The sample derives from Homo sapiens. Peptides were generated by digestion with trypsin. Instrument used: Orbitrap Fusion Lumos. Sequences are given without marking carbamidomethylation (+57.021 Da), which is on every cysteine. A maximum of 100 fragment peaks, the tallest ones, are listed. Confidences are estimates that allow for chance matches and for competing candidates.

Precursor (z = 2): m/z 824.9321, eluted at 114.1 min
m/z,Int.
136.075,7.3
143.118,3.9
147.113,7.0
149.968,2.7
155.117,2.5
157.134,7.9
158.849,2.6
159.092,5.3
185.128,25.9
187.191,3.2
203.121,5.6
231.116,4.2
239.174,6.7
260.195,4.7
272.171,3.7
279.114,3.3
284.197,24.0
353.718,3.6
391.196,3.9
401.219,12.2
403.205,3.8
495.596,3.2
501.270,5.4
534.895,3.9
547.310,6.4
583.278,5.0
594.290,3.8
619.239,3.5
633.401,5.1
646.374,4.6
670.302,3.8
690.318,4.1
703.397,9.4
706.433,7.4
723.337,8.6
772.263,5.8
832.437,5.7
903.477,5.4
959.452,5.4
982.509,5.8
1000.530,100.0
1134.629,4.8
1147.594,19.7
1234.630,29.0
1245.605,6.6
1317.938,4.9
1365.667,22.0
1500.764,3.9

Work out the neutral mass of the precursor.
1647.850 Da = 2 × (m/z − 1.00728).

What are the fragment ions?
* 147.113 = y1 +K
* 260.195 = y2 +L
* 547.310 = y5 +ESA
* 646.374 = y6 +V
* 703.397 = y7 +G
* 832.437 = y8 +E
* 903.477 = y9 +A
* 1000.530 = y10 +P
* 1147.594 = y11 +F
* 1234.630 = y12 +S
* 1365.667 = y13 +M
* 185.128 = b2 +IA
* 284.197 = b3 +V
* 157.134 = a2
* 203.121 = internal-VM-28
* 231.116 = internal-VM

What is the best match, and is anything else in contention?
IAVMSFPAEGVESALK (prob. 99%)

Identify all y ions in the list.
y1, y2, y5, y6, y7, y8, y9, y10, y11, y12 and y13.

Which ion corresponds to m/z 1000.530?
For m/z 1000.530, the assignment is y10: the last 10 residues (PAEGVESALK), charge 1+.